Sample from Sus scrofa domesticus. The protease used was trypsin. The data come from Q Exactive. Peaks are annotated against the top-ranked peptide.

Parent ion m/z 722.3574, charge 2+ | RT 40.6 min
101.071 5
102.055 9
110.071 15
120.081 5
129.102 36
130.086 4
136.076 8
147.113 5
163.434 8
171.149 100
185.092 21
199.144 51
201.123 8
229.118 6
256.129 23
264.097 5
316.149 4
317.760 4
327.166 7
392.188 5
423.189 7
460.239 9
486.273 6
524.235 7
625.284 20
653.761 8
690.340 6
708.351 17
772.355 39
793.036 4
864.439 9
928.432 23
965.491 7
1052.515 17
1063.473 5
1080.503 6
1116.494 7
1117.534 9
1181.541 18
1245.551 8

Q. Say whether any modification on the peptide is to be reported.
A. Yes, this peptide has oxidation on M11.

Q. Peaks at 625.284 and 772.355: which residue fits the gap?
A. The gap amounts to 147.071; the matching residue is phenylalanine (F) at residue mass 147.068.

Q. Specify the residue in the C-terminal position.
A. Lysine (K)

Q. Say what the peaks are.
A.
mz,ion
102.055,immonium E
120.081,immonium F
129.102,y1-H2O
130.086,y1-NH3
147.113,y1
171.149,a2
199.144,b2
201.123,int(VE-CO)
229.118,int(VE)
316.149,int(VES)
423.189,y3
460.239,y4-CH4SO
524.235,y4
625.284,y5
708.351,y6-CH4SO
772.355,y6
864.439,y8-CH4SO
928.432,y8
965.491,y9-CH4SO
1052.515,y10-CH4SO
1245.551,y11

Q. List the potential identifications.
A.
1. VVESTGVFTTM[Oxidation]EK - very high

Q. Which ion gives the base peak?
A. What appears at m/z 171.149 is a2, namely the first 2 residues (VV), charge 1+, minus CO.

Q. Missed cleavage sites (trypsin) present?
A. Zero missed sites.